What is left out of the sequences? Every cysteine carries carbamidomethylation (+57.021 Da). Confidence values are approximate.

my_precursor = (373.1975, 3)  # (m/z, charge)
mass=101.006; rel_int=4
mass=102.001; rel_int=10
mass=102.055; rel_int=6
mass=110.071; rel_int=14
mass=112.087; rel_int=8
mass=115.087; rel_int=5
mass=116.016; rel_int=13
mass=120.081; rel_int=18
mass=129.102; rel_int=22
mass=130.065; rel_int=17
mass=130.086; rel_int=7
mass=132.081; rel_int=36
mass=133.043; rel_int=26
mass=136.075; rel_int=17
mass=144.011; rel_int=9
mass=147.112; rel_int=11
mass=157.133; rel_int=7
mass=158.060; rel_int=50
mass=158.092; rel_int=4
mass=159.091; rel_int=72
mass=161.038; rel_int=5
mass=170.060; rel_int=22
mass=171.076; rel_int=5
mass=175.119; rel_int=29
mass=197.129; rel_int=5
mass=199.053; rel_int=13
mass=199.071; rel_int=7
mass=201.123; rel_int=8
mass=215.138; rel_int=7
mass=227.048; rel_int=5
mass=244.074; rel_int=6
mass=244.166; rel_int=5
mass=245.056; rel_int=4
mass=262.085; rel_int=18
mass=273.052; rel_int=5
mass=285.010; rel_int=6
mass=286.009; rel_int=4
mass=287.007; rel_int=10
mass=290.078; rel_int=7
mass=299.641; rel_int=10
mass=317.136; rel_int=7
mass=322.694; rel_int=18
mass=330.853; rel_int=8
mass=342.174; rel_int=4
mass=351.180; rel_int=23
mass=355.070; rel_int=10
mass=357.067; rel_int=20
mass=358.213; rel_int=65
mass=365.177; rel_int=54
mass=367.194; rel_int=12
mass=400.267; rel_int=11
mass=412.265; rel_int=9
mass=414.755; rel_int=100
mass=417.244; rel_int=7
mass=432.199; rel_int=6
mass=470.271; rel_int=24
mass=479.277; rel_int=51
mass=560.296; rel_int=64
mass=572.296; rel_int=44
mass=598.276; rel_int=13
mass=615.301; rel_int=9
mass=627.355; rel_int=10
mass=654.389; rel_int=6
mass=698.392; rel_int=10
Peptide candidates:
* CELAARLER, probability 99%
Chemical formula: C45H80N16O15S
Monoisotopic mass: 1116.5710 Da
Error: -0.3 ppm
Bond coverage: 6 of 8
Source protein: Sperm acrosome-associated protein 5 (SPACA5, Q96QH8)
Labelled peaks:
mz,ion
102.055,E immonium
112.087,R-NH3 immonium
133.043,a1+
158.092,y1-NH3+
175.119,y1+
262.085,a2+
290.078,b2+
322.694,y5++
358.213,y6++
367.194,prec-H2O+++
412.265,LAAR internal
414.755,y7++
417.244,y3+
470.271,y8-H2O++
479.277,y8++
627.355,y5-NH3+
698.392,y6-NH3+

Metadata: The sample originates from Homo sapiens. Peptides were produced with trypsin as the protease. Precursor fragmentation: HCD.